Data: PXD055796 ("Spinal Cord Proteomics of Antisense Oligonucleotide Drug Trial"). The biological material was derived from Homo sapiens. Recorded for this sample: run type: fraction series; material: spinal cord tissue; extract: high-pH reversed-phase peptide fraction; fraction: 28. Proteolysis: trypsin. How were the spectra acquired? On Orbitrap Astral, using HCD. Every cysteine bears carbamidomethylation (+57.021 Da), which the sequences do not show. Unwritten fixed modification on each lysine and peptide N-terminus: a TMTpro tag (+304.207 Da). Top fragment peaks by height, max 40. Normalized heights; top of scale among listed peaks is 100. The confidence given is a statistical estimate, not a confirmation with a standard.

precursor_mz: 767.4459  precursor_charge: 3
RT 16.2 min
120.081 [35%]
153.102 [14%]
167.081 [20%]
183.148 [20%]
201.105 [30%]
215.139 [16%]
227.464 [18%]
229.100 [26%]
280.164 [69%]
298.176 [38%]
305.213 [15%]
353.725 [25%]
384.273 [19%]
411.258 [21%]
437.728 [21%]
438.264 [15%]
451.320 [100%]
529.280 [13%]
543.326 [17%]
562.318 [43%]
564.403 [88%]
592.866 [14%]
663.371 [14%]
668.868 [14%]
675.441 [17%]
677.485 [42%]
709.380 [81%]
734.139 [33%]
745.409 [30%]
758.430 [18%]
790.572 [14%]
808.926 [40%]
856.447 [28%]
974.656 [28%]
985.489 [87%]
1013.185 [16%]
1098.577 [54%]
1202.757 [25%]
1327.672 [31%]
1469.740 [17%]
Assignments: [(451.320, "y1"), (564.403, "y2"), (677.485, "y3"), (790.572, "y4"), (974.656, "y6"), (1202.757, "y8"), (562.318, "b2"), (709.380, "b3"), (856.447, "b4"), (985.489, "b5"), (1098.577, "b6"), (592.866, "y8-H2O++"), (201.105, "internal PM-CO"), (229.100, "internal PM"), (280.164, "internal PSI-H2O"), (298.176, "internal PSI"), (411.258, "internal PSII"), (120.081, "imm. F"), (305.213, "tag ion")]
Assignment: EQFFEIPMPSIILK - confident
Elemental formula: C97[13C]14H176N18[15N]4O27S | Calculated mass: 2299.3147 Da | Bonds covered: 10 of 13 | Protein: Lysophospholipase D GDPD1 (GDPD1, Q8N9F7) | Position in protein: 224-237 | Organism: Homo sapiens | Precursor neutral mass: 2299.316 Da | Order not fixed by the main ion series: E1-Q2, P7-M8, P9-S10